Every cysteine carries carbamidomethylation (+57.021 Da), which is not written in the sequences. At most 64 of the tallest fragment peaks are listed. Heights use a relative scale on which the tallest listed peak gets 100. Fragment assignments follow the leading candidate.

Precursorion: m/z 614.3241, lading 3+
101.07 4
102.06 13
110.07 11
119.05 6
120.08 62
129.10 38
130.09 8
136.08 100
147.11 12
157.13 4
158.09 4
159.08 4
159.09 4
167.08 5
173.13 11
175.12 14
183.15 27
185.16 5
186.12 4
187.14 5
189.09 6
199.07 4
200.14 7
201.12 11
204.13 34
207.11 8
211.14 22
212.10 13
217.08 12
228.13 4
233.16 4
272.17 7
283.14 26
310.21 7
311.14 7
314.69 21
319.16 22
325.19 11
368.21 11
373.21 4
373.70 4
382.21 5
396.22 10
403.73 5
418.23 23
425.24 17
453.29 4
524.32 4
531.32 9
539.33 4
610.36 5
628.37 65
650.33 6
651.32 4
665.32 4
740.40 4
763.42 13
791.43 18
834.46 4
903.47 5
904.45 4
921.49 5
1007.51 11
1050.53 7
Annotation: {"y1": 147.11, "y2": 204.13, "y3": 319.16, "y4": 418.23, "y5": 531.32, "y6": 628.37, "y6++": 314.69, "y7": 791.43, "y7++": 396.22, "y9": 1007.51, "b2": 311.14, "b5": 650.33, "b6": 763.42, "b6++": 382.21, "b7": 834.46, "b8": 921.49, "b9": 1050.53, "y1-H2O": 129.10, "y1-NH3": 130.09, "y2-H2O": 186.12, "y6-H2O": 610.36, "b6-NH3++": 373.70, "b8-H2O": 903.47, "b8-NH3": 904.45, "a2": 283.14, "int(AS)": 159.08, "int(PI-CO)": 183.15, "int(SE-CO)": 189.09, "int(SE-H2O)": 199.07, "int(NL-CO)": 200.14, "int(PI)": 211.14, "int(PN)": 212.10, "int(SE)": 217.08, "int(NL)": 228.13, "int(PIV)": 310.21, "int(PNL)": 325.19, "int(PIVD)": 425.24, "immonium E": 102.06, "immonium F": 120.08, "immonium Y": 136.08}
Best candidate: FYKPNLASEYPIVDGK (prob. 0.99)
Mass error: +5.3 ppm; Backbone bonds with an ion: 12 of 15; From protein: Hydroxymethylglutaryl-CoA synthase, mitochondrial (HMGCS2, P54868); Residues: 241-256; Taxon: Homo sapiens; Precursor neutral mass: 1839.950 Da

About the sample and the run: The sample was sourced from Homo sapiens. Sample conditions: method: Q Exactive, LC-MS/MS. Peptides were fragmented with HCD.